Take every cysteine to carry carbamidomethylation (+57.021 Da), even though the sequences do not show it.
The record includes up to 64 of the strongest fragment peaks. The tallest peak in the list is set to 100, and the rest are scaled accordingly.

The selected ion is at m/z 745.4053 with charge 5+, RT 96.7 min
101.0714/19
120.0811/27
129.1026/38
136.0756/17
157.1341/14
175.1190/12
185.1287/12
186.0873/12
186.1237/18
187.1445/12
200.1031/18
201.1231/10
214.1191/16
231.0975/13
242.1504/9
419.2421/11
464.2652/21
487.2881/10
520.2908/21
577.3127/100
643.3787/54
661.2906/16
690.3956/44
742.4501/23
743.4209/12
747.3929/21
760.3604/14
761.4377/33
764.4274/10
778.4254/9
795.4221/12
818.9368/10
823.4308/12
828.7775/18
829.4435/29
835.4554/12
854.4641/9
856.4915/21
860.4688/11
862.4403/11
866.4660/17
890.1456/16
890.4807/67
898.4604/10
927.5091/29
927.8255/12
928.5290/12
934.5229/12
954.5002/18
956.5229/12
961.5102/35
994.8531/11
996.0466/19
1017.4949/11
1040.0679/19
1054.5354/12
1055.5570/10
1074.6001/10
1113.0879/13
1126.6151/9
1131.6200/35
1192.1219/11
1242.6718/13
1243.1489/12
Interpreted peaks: 175.12 y1+ +R | 419.24 y3+ +LM | 520.29 y4+ +T | 577.31 y5+ +G | 690.40 y6+ +L | 761.44 y7+ +A | 890.48 y8+ +E | 961.51 y9+ +A | 1074.60 y10+ +L | 1131.62 y11+ +G | 764.43 y14++ +PWI | 996.05 y18++ | 1113.09 y20++ +FS | 1192.12 y22++ +SA | 1242.67 y23++ +T | 828.78 y23+++ | 866.47 y24+++ +L | 890.15 y25+++ +A | 956.52 y27+++ +AQ | 186.12 b2+ +GK | 487.29 b5+ +SLT | 643.38 b7+ +GV | 742.45 b8+ +V | 856.49 b9+ +N | 927.51 b10+ +A | 464.27 b10++ | 1126.62 b12+ +QA | 743.42 y7-H2O+ | 157.13 int. AL-CO | 185.13 int. AL | 186.09 int. NA | 200.10 int. AQ | 201.12 int. SL | 214.12 int. VN | 242.15 int. GLA | 747.39 int. PHTKPW | 101.07 Q immonium | 120.08 F immonium
Call: GKSLTGVVNAQALTSAFSPHTKPWIGLAEALGTLMR
Reliability: 0.99
Modified residues: none
Chemical formula: C167H272N46O48S
Precursor mass error: -2.1 ppm
Bond coverage: 23 of 35
From protein: D-3-phosphoglycerate dehydrogenase (PHGDH, O43175)
Location: 309-344
Taxon: Homo sapiens
Precursor neutral mass: 3721.990 Da
Stretches of unproven order: G1-K2, S3-T5, G6-V7, S15-A16, F17-S18, P19-K22, P23-I25, L34-M35

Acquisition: Origin (species): Homo sapiens. Recorded for this sample: extract: K-GG peptide immunoprecipitation; treatment: none. Protease for the digest: trypsin. Frag. method: HCD.